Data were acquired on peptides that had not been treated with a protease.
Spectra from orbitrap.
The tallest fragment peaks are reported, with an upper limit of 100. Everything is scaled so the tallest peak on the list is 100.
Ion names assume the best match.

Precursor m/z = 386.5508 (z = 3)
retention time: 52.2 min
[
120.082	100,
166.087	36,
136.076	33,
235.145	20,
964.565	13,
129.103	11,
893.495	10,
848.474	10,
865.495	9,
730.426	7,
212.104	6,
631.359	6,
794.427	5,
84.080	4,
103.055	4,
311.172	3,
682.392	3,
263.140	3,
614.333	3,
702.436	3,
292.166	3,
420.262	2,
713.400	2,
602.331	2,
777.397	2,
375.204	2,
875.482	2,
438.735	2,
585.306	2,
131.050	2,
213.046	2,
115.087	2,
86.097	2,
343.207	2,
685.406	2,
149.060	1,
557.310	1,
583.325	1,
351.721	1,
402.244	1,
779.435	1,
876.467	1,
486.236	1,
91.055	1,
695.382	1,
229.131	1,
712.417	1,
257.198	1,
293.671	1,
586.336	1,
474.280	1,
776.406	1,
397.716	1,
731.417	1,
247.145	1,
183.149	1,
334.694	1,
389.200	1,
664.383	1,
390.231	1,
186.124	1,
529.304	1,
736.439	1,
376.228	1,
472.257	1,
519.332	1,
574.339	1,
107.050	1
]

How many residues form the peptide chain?
Length: 9 residues.

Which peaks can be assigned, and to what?
y1 166.087, b2 263.140, b4 519.332, b5 682.392, b6 779.435, b6 2+ 390.231, b7 893.495, y2-H2O 247.145, b5-H2O 664.383, b7-H2O 875.482, b7-NH3 876.467, b7-NH3 2+ 438.735, a2 235.145, a7 865.495, internal PN 212.104, internal KK 257.198, internal YK 292.166, internal PNV 311.172, internal YKK 420.262, internal YKKY 583.325, K-NH3 immonium 84.080, F immonium 120.082, Y immonium 136.076

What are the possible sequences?
VYKKYPNVF (near certain)

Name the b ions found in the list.
b2, b4, b5, b6 and b7.